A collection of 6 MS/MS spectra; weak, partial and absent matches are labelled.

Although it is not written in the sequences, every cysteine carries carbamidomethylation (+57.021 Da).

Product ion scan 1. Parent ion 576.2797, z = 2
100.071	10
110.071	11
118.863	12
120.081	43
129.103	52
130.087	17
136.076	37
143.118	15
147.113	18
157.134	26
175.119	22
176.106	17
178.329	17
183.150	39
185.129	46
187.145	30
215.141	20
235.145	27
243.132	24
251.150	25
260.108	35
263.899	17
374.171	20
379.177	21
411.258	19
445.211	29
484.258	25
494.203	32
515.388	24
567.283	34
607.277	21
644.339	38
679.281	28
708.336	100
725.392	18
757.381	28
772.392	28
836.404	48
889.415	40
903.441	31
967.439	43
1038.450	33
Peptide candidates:
  IAMQTLDM(ox)GR [0.99]
Precursor mass error: -2.3 ppm
Fragment ions: y6 at 708.34 | y7 at 836.40 | b2 at 185.13 | y8 at 967.44 | y6-CH4SO at 644.34 | precursor-H2O 2+ at 567.28 | y9 at 1038.45 | y4 at 494.20 | y8-CH4SO at 903.44 | y7-CH4SO at 772.39 | a2 at 157.13 | y1 at 175.12 | y3 at 379.18 | y5 at 607.28

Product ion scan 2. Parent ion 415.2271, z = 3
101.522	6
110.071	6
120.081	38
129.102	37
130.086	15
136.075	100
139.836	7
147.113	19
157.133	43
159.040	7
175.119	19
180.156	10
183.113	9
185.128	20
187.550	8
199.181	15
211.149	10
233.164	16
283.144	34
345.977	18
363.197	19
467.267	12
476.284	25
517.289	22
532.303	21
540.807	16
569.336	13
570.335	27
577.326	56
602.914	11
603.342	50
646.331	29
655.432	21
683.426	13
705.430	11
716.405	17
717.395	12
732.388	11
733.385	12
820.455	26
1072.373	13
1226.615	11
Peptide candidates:
  YFLDKTLTSR [0.99]
Precursor mass error: -1.1 ppm
Fragment ions: imm Y at 136.08 | y5 at 577.33 | imm F at 120.08 | a2 at 283.14 | y7 at 820.46 | y4 at 476.28 | y9-NH3 2+ at 532.30 | y1 at 175.12 | y3 at 363.20 | y9 2+ at 540.81 | y8 2+ at 467.27 | y6 at 705.43

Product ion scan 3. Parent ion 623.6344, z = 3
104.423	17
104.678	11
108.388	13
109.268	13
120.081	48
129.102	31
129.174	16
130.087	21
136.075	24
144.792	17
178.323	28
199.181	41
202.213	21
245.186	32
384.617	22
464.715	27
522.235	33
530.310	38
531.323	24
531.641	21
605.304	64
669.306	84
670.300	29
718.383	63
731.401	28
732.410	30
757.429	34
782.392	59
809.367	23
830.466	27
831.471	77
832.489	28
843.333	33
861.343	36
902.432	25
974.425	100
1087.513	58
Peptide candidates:
  DRPM(ox)EESLLLFEAM(ox)R [0.90]
Precursor mass error: +0.3 ppm
Fragment ions: b8 at 974.43 | y5 at 669.31 | y7-CH4SO at 831.47 | y5-CH4SO at 605.30 | y6 at 782.39 | b9 at 1087.51 | imm F at 120.08 | b7 at 861.34 | y4 at 522.24 | b7-H2O at 843.33

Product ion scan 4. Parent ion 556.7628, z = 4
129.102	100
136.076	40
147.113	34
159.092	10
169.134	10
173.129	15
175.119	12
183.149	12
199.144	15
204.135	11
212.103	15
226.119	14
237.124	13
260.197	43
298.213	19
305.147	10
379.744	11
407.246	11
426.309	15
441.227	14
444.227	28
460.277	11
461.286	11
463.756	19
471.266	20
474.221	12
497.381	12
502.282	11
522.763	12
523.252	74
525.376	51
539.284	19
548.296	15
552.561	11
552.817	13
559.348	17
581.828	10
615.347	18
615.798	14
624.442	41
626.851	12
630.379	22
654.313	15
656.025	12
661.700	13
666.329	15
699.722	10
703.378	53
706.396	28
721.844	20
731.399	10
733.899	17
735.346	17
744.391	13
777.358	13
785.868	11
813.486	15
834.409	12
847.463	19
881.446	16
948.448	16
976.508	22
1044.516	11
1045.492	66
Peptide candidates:
  SKEEYQQTWYHEGPNSLK [0.99]
Precursor mass error: -0.5 ppm
Fragment ions: y1-H2O at 129.10 | y2 at 260.20 | imm Y at 136.08 | y1 at 147.11 | y12-NH3 2+ at 721.84 | y6 at 615.35 | y8 at 881.45 | y11 2+ at 666.33 | y8 2+ at 441.23 | y10 2+ at 615.80 | y7 at 744.39 | y9 2+ at 522.76 | b4 at 474.22 | y13-NH3 2+ at 785.87 | y9 at 1044.52 | imm W at 159.09

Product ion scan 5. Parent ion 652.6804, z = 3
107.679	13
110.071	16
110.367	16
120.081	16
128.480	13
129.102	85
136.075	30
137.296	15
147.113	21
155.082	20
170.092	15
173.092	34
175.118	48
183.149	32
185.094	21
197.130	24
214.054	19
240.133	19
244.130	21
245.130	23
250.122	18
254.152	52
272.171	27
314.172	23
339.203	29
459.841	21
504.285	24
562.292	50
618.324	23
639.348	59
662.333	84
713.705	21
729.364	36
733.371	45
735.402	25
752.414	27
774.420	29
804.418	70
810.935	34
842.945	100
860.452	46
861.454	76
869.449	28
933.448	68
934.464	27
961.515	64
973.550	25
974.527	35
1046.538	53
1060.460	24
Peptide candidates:
  ATVPLQSNVIEAAPDM(ox)KR [0.90]
Precursor mass error: +2.4 ppm
Fragment ions: y15 2+ at 842.95 | y5 at 662.33 | y7 at 804.42 | y8 at 933.45 | int(PLQSNV) at 639.35 | y9 at 1046.54 | b3-H2O at 254.15 | y1 at 175.12 | y6 at 733.37 | y13-NH3 2+ at 729.36 | b2 at 173.09 | int(PLQ) at 339.20 | y8-CH4SO at 869.45 | int(IEA) at 314.17 | b2-H2O at 155.08

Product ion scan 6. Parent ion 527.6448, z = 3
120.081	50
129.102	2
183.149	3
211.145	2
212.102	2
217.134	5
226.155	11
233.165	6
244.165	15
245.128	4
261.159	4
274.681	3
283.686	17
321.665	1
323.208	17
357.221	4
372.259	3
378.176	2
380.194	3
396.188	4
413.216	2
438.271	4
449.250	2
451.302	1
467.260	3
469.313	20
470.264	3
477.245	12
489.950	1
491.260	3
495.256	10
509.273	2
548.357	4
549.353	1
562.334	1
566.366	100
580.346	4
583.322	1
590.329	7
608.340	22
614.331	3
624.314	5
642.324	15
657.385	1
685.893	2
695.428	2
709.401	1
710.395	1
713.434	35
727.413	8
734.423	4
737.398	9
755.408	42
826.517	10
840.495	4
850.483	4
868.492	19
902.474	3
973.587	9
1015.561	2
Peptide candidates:
  SSLRIRLFNFSLK [0.65]
  another sequence or form [0.35]
Fragment ions: imm F at 120.08 | y6 at 755.41 | b6 at 713.43 | y5 at 608.34 | y7 at 868.49 | b7 at 826.52 | y6-H2O at 737.40 | b8 at 973.59 | y5-H2O at 590.33 | b6 2+ at 357.22 | y7-H2O at 850.48 | y1-H2O at 129.10 | b6-H2O at 695.43 | b12-NH3 2+ at 709.40

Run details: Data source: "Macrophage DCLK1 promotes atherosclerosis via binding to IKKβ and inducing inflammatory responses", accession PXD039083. Derived from Homo sapiens. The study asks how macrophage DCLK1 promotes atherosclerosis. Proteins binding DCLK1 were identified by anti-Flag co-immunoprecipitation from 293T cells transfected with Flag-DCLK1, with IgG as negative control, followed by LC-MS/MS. Lysates of 293T cells transfected with Flag-DCLK1 were immunoprecipitated with anti-Flag antibody or control IgG on Protein A+G agarose; LC-MS/MS on Q Exactive Plus. Sample conditions: strain: HEK293T; material: cell lysate immunoprecipitate; genotype: Flag-DCLK1 overexpression; extract: co-immunoprecipitation. The sample was digested using trypsin. Recorded with HCD fragmentation (instrument: Q Exactive Plus).